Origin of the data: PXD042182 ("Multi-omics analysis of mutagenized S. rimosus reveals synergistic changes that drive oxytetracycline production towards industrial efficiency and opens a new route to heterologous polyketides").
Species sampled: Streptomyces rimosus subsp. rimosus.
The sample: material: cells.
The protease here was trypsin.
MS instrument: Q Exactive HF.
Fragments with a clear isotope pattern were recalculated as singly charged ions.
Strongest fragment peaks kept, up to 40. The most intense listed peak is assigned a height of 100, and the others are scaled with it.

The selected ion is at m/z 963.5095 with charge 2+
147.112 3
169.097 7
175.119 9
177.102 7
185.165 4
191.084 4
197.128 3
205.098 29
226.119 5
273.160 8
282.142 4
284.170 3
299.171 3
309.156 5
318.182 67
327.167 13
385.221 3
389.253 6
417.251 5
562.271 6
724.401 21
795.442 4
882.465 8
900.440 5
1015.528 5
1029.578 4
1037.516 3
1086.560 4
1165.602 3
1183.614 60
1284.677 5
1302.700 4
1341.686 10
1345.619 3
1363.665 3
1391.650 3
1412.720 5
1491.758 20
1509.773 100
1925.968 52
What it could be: {"GFLVPAGTPGFSAPEITHK": "99%"}
PTMs: none
Explained intensity: 75%
Backbone bonds with an ion: 13 of 18
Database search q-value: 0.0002
Protein match: Acyl-CoA dehydrogenase (mmgC13, A0ABY3ZAT9)
Residues: 198-216
Taxon: Streptomyces rimosus
Stretches of unproven order: G1-F2, G7-T8, G10-F11, P14-I16
Ion assignments:
- 147.112: y1
- 284.170: y2
- 385.221: y3
- 724.401: y6
- 795.442: y7
- 882.465: y8
- 1086.560: y10
- 1183.614: y11
- 1341.686: y13
- 1412.720: y14
- 1509.773: y15
- 205.098: b2
- 318.182: b3
- 417.251: b4
- 1165.602: y11-H2O
- 1491.758: y15-H2O
- 177.102: a2
- 389.253: a4
- 169.097: internal-PA
- 197.128: internal-VP
- 226.119: internal-PAG
- 327.167: internal-PAGT